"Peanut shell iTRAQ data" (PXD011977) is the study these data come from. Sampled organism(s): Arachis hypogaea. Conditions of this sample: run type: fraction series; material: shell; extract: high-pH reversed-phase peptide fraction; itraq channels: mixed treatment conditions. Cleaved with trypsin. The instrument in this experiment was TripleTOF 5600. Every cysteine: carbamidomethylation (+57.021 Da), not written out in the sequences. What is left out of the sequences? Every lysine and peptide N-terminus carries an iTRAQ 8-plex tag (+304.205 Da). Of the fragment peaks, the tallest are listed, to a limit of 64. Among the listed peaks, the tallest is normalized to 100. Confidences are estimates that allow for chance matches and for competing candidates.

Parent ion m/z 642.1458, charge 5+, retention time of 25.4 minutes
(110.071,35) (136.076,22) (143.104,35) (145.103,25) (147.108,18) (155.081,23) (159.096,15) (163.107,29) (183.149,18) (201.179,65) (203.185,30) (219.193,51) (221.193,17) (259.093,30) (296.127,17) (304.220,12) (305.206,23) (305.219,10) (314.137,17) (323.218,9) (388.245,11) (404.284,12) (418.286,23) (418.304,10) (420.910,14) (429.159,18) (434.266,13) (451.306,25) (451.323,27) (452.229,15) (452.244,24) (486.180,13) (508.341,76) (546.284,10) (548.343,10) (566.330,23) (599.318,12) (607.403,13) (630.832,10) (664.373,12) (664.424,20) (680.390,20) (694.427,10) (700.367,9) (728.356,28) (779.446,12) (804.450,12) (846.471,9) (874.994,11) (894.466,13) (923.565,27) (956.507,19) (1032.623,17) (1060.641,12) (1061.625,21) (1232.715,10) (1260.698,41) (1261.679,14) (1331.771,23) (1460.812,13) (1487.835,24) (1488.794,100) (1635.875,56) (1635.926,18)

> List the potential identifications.
1. GKEHAEVEFIVGPIPTDDGVGK 99%

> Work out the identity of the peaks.
110.071 is imm(H) | 296.127 is internal PTD-H2O | 305.206 is cleaved tag | 314.137 is internal PTD | 420.910 is b6(3+) | 429.159 is internal PTDD | 451.323 is y1 | 486.180 is internal PTDDG | 508.341 is y2 | 566.330 is b5(2+) | 607.403 is y3 | 630.832 is b6(2+) | 664.424 is y4 | 680.390 is b7(2+) | 779.446 is y5 | 874.994 is b10(2+) | 894.466 is y6 | 923.565 is b3 | 1032.623 is a4 | 1060.641 is b4 | 1232.715 is a6 | 1260.698 is b6 | 1460.812 is a8 | 1488.794 is b8 | 1635.875 is b9

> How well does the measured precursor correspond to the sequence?
Since the calculated m/z is 642.1623, the error works out to -25.7 ppm.

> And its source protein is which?
Alpha-mannosidase (Ahy_B08g089041, A0A444XWI3), residues 746 to 767; it is shared, with other genes numbering 1.

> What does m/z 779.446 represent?
m/z: 779.446 | Ion: y5 | Description: the last 5 residues (DGVGK), charge 1+

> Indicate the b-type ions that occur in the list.
b3, b4, b5, b6, b7, b8, b9 and b10.